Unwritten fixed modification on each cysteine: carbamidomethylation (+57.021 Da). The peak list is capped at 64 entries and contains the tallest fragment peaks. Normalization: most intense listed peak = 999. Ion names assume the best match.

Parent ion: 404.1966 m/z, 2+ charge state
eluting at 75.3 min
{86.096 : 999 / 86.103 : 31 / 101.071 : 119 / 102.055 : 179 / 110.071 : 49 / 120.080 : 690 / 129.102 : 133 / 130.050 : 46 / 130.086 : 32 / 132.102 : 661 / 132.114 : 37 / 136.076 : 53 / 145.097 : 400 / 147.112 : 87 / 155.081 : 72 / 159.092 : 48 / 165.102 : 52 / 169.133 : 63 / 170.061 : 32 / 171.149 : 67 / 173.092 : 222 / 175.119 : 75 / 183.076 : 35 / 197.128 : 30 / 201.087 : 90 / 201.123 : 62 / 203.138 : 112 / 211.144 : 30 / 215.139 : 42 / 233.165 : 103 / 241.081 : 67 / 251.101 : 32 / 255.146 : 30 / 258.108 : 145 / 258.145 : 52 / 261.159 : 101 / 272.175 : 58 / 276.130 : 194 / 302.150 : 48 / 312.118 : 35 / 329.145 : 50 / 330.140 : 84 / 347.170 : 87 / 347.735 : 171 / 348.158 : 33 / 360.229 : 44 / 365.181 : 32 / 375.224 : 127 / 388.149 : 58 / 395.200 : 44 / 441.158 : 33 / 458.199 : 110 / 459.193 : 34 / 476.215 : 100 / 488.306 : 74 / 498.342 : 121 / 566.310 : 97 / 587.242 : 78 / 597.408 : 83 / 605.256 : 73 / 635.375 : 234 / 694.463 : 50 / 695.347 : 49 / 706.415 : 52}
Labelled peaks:
86.096 → imm L/I
120.080 → imm F
132.102 → y1
173.092 → a2
102.055 → a1
258.108 → internal-QE
101.071 → imm Q
203.138 → y2
458.199 → b4-H2O
476.215 → b4
201.087 → b2
347.170 → internal-AFQ
330.140 → b3-H2O
587.242 → b5-H2O
605.256 → b5
329.145 → internal-QEA
183.076 → b2-H2O
459.193 → b4-NH3
348.158 → b3
Top hit: EAFQEAL (prob. 90%)
Modified residues: none; Monoisotopic mass: 806.3810 Da; Mass error: -3.0 ppm; Bond coverage: 5 of 6; Peptide ends: one end was not made by the enzyme; Order taken from the database: E1-A2

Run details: Derived from Cricetulus griseus. Sample details: strain: CHO-K1 (monoclonal antibody producing); material: cells; medium: SFM-II; treatment: temperature shift to 31 °C. The protein sample was treated with trypsin for digestion. These are HCD spectra acquired on Orbitrap Eclipse.